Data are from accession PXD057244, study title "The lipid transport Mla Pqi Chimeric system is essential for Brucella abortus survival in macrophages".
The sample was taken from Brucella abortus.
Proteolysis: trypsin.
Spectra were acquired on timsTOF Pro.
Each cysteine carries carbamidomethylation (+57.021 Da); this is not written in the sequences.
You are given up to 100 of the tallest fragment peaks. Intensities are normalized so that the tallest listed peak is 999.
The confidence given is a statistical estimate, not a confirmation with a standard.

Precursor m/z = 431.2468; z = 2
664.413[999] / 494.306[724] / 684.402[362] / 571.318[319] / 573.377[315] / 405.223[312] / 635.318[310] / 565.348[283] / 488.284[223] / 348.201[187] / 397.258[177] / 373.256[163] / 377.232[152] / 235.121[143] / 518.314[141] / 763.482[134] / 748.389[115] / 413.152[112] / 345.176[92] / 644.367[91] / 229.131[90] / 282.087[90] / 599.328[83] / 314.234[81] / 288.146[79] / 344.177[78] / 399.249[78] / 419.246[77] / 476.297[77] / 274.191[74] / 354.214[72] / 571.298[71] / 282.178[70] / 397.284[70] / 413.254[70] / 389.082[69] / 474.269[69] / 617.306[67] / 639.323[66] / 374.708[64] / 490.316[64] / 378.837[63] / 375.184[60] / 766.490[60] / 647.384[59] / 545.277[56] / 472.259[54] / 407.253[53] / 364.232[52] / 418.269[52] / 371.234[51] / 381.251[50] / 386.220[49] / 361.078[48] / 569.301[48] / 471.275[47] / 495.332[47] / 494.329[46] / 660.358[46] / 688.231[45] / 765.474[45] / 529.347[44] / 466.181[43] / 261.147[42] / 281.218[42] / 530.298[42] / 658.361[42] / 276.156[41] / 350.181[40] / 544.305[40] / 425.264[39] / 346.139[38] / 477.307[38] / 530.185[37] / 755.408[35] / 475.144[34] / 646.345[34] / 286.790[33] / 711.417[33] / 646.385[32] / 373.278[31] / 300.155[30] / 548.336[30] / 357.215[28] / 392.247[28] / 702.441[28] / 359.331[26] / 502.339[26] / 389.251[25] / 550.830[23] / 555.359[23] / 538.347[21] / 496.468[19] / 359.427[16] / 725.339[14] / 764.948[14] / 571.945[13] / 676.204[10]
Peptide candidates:
1. LIM(ox)DVVR (0.90)
Mods: oxidation on M3 | Molecular formula: C37H68N10O11S | Monoisotopic mass: 860.4790 Da | Mass error: +0.1 ppm | Bond coverage: 5 of 6 | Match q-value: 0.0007 | Source protein: Glucose-6-phosphate 1-dehydrogenase (zwf, Q578Q7) | Residues: 424-430 | Observed mass: 860.479 Da | Residues whose order the peaks leave open: V6-R7
Annotation:
274.191	y2+
373.256	y3+
488.284	y4+
635.318	y5+
748.389	y6+
374.708	y6++
571.318	y5-CH4SO+
617.306	y5-H2O+
684.402	y6-CH4SO+
399.249	prec-CH4SO++